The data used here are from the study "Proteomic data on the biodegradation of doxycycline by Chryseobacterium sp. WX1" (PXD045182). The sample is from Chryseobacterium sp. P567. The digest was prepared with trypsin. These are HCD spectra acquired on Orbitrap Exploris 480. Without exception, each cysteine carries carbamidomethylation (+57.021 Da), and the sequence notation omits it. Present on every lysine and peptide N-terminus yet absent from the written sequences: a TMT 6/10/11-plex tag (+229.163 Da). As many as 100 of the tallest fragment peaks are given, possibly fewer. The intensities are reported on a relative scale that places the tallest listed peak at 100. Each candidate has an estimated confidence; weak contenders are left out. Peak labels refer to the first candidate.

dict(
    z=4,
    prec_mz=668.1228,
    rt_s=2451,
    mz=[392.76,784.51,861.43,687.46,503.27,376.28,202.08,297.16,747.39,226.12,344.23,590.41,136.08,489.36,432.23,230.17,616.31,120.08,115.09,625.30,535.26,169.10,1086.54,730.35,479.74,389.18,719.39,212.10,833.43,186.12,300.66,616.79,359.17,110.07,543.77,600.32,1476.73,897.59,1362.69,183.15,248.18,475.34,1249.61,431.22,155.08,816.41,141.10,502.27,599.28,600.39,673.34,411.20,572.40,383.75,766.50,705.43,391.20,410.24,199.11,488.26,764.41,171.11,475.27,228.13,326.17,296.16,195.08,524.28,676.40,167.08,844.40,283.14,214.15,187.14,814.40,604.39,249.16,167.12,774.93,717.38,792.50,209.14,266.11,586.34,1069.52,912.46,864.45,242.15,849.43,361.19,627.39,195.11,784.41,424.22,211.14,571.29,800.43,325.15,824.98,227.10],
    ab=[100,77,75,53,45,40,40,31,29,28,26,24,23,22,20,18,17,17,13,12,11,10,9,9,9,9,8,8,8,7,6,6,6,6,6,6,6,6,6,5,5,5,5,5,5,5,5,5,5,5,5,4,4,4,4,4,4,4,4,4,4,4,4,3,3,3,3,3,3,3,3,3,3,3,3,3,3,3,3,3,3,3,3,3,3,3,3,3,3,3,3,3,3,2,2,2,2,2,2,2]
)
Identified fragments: imm(F) 120.08; imm(Y) 136.08; int AP-CO 141.10; int PP-CO 167.12; int AP 169.10; int PT-CO 171.11; int LP-CO 183.15; int PP 195.11; int PT 199.11; int LP 211.14; int NP 212.10; int QL-CO 214.15; int PQ 226.12; int LN 228.13; intact tag 230.17; int QL 242.15; int NPA 283.14; int PPT 296.16; int PAQ 297.16; y4^2 344.23; y1 376.28; y5-H2O^2 383.75; int PQY 389.18; int YLN 391.20; y5^2 392.76; int PAQL 410.24; int NPAQ 411.20; b2 432.23; a3 475.27; y2 489.36; int PQYL 502.27; b3 503.27; y3-H2O 572.40; y3 590.41; b4 600.32; int PQYLN 616.31; y4 687.46; a5 719.39; b5 747.39; y5-H2O 766.50; y5 784.51; a6 833.43; b6-NH3 844.40; b6 861.43; y6 897.59; b8-NH3 1069.52; b8 1086.54; b9 1249.61; b10 1362.69; b11 1476.73
Top candidate: SDAPFNPQYLNPAQLPPTIK
Confidence in the match: 99%
Competing matches: none
Chemical formula: C118[13C]8H195N27[15N]2O34
Calculated monoisotopic mass: 2668.4630 Da
Error: -0.4 ppm
Share of listed intensity explained: 76%
Source protein: Periplasmic chaperone PpiD (EU348_13335, A0A411DP82)
Precursor neutral mass: 2668.462 Da
Specificity: one end was not made by the enzyme